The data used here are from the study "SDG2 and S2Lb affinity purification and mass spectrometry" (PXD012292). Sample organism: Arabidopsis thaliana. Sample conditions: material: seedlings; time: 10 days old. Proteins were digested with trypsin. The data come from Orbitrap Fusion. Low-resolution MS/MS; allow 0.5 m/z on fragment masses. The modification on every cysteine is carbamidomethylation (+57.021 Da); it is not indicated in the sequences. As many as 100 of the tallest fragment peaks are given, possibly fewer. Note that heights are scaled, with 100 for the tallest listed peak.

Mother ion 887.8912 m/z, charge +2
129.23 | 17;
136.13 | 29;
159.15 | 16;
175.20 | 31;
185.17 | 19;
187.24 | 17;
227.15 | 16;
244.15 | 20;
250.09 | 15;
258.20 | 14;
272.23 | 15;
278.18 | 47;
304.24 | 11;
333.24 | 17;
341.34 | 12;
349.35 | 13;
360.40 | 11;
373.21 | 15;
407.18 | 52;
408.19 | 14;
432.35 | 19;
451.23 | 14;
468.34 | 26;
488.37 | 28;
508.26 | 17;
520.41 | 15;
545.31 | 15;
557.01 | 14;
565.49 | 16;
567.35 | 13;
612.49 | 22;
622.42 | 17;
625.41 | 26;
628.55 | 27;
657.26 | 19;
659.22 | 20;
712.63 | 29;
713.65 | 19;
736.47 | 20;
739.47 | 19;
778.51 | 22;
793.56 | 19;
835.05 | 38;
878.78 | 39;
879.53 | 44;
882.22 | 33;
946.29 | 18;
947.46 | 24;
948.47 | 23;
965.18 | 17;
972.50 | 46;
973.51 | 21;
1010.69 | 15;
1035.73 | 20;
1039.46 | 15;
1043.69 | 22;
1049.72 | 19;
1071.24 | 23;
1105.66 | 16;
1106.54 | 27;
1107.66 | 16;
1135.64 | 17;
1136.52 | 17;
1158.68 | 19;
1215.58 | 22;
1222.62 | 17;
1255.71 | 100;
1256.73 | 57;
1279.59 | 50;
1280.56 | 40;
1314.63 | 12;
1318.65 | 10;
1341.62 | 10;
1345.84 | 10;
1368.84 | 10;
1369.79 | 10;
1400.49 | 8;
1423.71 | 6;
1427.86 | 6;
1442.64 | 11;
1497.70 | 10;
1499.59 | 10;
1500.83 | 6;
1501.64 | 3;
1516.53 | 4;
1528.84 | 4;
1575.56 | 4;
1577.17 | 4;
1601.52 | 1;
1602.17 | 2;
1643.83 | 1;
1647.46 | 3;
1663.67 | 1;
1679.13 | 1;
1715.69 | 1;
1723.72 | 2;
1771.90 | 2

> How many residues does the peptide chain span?
16 residues in total.

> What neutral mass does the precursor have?
Evaluating 2 × (m/z − 1.00728) gives 1773.768 Da.

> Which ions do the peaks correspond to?
m/z 1279.59: y11
m/z 972.50: y8
m/z 1280.56: y11 iso1
m/z 878.78: precursor-H2O++
m/z 175.20: y1
m/z 136.13: immonium Y
m/z 625.41: y5
m/z 468.34: a5
m/z 973.51: y8 iso1
m/z 129.23: b2
m/z 1135.64: y9
m/z 333.24: b4
m/z 1222.62: y10
m/z 622.42: b7-H2O
m/z 272.23: y2-H2O
m/z 258.20: b3-H2O
m/z 1442.64: y12
m/z 1499.59: y13

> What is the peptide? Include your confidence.
GAFGYGSYFSLSTM[+15.9949]DR
How sure: 0.99